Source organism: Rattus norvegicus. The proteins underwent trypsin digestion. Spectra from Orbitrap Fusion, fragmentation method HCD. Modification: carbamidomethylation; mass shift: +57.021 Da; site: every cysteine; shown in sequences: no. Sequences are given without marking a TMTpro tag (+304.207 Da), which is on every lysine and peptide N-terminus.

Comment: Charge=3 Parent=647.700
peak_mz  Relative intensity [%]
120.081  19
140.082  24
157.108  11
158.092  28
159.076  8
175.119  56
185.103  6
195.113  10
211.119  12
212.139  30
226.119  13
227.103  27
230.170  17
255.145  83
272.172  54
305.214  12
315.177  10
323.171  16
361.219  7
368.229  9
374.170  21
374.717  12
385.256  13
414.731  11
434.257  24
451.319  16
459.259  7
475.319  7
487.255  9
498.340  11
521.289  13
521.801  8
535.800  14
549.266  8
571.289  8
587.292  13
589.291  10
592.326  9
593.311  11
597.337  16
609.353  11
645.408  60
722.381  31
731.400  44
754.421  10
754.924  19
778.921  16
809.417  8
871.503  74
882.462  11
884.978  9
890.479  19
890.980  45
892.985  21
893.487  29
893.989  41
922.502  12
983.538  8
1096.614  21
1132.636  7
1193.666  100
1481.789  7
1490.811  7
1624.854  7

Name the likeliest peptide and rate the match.
- ESARPPQPEFLLPR (confidence 99%)

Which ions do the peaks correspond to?
120.08 is imm(F) | 157.11 is y1-H2O | 158.09 is y1-NH3 | 159.08 is internal SA | 175.12 is y1 | 195.11 is internal PP | 226.12 is internal PQ | 227.10 is internal PE | 255.15 is y2-NH3 | 272.17 is y2 | 305.21 is cleaved tag | 315.18 is internal SAR | 323.17 is internal PPQ | 368.23 is y3-NH3 | 374.17 is internal PEF | 374.72 is b4++ | 385.26 is y3 | 414.73 is b5-NH3++ | 434.26 is b1 | 487.26 is internal PEFL | 498.34 is y4 | 521.29 is b2 | 535.80 is b7++ | 549.27 is internal PPQPE | 592.33 is b3 | 597.34 is y10++ | 645.41 is y5 | 722.38 is b10++ | 731.40 is b4-NH3 | 754.42 is y13++ | 778.92 is b11++ | 871.50 is y7 | 1096.61 is y9 | 1193.67 is y10 | 1490.81 is y13-NH3